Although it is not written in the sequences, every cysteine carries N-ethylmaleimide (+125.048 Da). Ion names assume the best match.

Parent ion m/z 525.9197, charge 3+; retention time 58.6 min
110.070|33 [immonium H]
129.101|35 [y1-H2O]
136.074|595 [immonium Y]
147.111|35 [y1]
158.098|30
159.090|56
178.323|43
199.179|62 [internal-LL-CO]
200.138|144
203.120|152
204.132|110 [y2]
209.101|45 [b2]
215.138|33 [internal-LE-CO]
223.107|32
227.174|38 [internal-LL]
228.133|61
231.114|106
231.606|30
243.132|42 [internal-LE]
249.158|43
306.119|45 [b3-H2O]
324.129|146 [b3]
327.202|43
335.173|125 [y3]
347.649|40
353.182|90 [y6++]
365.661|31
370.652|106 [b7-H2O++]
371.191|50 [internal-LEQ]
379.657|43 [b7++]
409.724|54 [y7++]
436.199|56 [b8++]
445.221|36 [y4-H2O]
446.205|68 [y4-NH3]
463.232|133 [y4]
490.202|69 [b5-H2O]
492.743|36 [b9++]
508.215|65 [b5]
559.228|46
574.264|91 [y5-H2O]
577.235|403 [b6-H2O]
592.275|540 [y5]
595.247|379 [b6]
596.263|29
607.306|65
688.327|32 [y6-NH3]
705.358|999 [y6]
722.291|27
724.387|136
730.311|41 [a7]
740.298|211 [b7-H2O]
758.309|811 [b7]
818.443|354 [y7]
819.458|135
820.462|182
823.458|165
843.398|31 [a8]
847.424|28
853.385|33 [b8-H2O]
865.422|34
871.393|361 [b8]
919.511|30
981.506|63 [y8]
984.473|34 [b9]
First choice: HADPSSYLLEQMGK
Conf.: 0.99
Modified residues: none
Intensity explained: 79%
Bonds covered: 11 of 13
Neutral mass: 1574.737 Da
Order not shown by the fragments: H1-A2, P4-S5

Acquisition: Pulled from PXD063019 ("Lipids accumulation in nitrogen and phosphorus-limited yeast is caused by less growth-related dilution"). The study's record names Yarrowia lipolytica and Rhodotorula toruloides. Experimental condition: strain: IFO0880; material: cells; method: label-free data-dependent acquisition, Orbitrap Fusion Lumos. Digestion protease: trypsin. For these spectra the fragmentation method was HCD.